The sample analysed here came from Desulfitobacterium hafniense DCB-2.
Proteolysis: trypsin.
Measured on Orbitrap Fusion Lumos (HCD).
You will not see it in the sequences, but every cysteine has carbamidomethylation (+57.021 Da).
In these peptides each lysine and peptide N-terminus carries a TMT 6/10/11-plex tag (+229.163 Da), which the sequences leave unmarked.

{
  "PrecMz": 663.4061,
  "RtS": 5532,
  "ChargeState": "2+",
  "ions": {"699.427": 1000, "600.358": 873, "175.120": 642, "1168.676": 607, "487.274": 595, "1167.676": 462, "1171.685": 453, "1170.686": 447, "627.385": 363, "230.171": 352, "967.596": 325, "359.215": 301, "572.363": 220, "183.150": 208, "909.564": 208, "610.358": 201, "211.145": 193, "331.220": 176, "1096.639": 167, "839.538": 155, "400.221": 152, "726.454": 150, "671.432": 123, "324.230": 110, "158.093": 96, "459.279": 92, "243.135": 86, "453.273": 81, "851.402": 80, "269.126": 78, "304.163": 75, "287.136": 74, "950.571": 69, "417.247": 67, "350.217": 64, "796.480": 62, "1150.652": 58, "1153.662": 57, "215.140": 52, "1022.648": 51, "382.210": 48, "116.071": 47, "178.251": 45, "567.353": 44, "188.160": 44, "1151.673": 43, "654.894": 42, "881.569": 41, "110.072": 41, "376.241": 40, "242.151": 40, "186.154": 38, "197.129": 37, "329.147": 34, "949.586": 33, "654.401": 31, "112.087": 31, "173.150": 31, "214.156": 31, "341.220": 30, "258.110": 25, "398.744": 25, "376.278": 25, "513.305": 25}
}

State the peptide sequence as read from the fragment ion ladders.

Neutral mass 1324.798 Da (precursor m/z 663.4061, 2+).

The y-ion series, read from the C-terminus, with a start of 19.018 (water plus a proton):
y1 175.120: +156.102 = R
y2 304.163: +129.043 = E
y3 417.247: +113.084 = L/I
y5 627.385: +210.138 = perhaps L/I + P (order unknown)
y6 726.454: +99.069 = V
y7 839.538: +113.084 = L/I
y8 967.596: +128.058 = Q
Beyond the last y ion, up to the whole peptide (MH+): 358.21 = E with the terminal +229.16

b ladder as read from the N-terminus, with a proton (1.007) as the base:
b1 359.215: +358.208 = E with the terminal +229.16
b2 487.274: +128.059 = Q
b3 600.358: +113.084 = L/I
b4 699.427: +99.069 = V
b5 796.480: +97.053 = P
b6 909.564: +113.084 = L/I
b7 1022.648: +113.084 = L/I
Last b -> MH+ - H2O (whole peptide): 285.15 = perhaps E + R, or V + W (order unknown)

With a calculated mass of 1324.792 Da, EQLVPILER is the matched peptide. The steps do not tell L from I, so the letters chosen there are not shown by the ladders.

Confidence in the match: confident, 99%
Peak assignments: [(175.12, "y1"), (304.16, "y2"), (417.25, "y3"), (627.39, "y5"), (726.45, "y6"), (839.54, "y7"), (967.60, "y8"), (359.22, "b1"), (487.27, "b2"), (600.36, "b3"), (699.43, "b4"), (796.48, "b5"), (909.56, "b6"), (1022.65, "b7"), (158.09, "y1-NH3"), (287.14, "y2-NH3"), (400.22, "y3-NH3"), (513.31, "y4-NH3"), (610.36, "y5-NH3"), (949.59, "y8-H2O"), (950.57, "y8-NH3"), (331.22, "a1"), (459.28, "a2"), (572.36, "a3"), (671.43, "a4"), (881.57, "a6"), (654.40, "prec-H2O++"), (654.89, "prec-NH3++"), (183.15, "internal PI-CO"), (197.13, "internal VP"), (211.15, "internal PI"), (214.16, "internal QL-CO"), (215.14, "internal LE-CO"), (242.15, "internal QL"), (243.14, "internal LE"), (324.23, "internal PIL"), (341.22, "internal QLV"), (453.27, "internal PILE"), (112.09, "Imm-R-NH3"), (230.17, "cleaved tag")]